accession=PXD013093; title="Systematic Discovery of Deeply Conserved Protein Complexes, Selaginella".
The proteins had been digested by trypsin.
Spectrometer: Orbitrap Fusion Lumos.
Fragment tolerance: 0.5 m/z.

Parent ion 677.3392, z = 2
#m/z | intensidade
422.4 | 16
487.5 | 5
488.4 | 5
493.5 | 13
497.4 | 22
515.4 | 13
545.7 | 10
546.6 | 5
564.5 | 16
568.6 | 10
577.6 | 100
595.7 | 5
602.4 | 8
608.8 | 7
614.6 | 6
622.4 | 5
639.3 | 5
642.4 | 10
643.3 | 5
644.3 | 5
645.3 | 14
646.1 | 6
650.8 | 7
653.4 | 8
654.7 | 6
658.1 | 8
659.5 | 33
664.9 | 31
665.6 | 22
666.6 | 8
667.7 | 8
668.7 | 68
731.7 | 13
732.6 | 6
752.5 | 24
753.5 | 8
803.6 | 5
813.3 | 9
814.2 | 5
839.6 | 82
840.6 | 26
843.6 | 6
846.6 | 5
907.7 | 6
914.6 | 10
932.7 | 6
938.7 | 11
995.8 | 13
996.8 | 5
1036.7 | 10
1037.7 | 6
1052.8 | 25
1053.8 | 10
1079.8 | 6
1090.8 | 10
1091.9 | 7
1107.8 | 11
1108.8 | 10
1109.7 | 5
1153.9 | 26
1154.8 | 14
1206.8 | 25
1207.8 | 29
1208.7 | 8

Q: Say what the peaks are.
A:
mz,ion
422.4,y3
487.5,a6
493.5,y4
497.4,b6-18
515.4,b6
564.5,y5
577.6,y12^2
602.4,b7
665.6,y6
666.6,y6 13C
668.7,precursor-18^2
752.5,y7
753.5,y7 13C
839.6,y8
840.6,y8 13C
843.6,b10-18
914.6,b11-18
932.7,b11
938.7,y9
995.8,y10
996.8,y10 13C
1052.8,y11
1053.8,y11 13C
1079.8,b12
1153.9,y12
1154.8,y12 13C
1207.8,b13
1208.7,b13 13C

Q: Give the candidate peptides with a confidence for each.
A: TVTGGVSSTAAM[Oxidation]QK
ID confidence: confident, 99%

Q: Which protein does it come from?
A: Isocitrate lyase (SELMODRAFT_420727, D8SCX4), residues 526 to 539 (not unique: other genes encoding it, 1).

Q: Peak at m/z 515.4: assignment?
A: For m/z 515.4, the assignment is b6: the first 6 residues (TVTGGV), charge 1+.

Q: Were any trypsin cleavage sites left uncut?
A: Missed sites: 0.